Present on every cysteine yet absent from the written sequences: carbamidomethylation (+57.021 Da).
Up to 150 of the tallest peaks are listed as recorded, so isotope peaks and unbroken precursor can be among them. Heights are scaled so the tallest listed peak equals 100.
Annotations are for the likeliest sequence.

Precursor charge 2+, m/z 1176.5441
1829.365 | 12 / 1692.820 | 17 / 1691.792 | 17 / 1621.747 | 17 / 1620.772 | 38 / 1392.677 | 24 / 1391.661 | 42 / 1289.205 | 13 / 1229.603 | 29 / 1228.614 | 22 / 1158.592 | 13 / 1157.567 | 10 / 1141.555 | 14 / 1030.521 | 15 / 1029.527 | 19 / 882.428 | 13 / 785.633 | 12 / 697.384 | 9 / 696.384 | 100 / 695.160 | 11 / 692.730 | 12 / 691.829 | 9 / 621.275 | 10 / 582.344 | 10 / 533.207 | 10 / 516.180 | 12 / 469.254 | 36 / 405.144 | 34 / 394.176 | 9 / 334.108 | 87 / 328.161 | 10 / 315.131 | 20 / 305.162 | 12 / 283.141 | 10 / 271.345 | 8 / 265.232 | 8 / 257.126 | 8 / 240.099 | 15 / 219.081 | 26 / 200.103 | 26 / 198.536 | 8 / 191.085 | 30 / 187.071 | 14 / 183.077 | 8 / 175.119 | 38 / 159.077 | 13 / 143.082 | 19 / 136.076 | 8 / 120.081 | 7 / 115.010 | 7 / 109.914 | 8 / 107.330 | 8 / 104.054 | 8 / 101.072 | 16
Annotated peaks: y1 at 175.119; y3 at 469.254; y4 at 582.344; y5 at 696.384; y8 at 1029.527; y9 at 1157.567; y10 at 1228.614; y11 at 1391.661; y13 at 1620.772; y14 at 1691.792; b2 at 219.081; b3 at 334.108; b4 at 405.144; b5 at 533.207; y2-NH3 at 305.162; b5-NH3 at 516.180; a2 at 191.085; int. DA-CO at 159.077; int. DA at 187.071; int. AQ at 200.103; int. QQ at 257.126; int. DAQ at 315.131; int. AQQ at 328.161; imm Q at 101.072; imm M at 104.054; imm F at 120.081; imm Y at 136.076; y5 isotope at 697.384
Peptide matches:
* SMDAQQATQYAQFADNIFFR (prob. 0.99)
Share of listed intensity explained: 68%
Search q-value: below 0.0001
Precursor neutral mass: 2351.074 Da

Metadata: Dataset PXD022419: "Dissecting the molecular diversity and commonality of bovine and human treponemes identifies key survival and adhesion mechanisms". Experimental condition: material: cell pellet. The digesting enzyme was trypsin. Spectrometer: Q Exactive.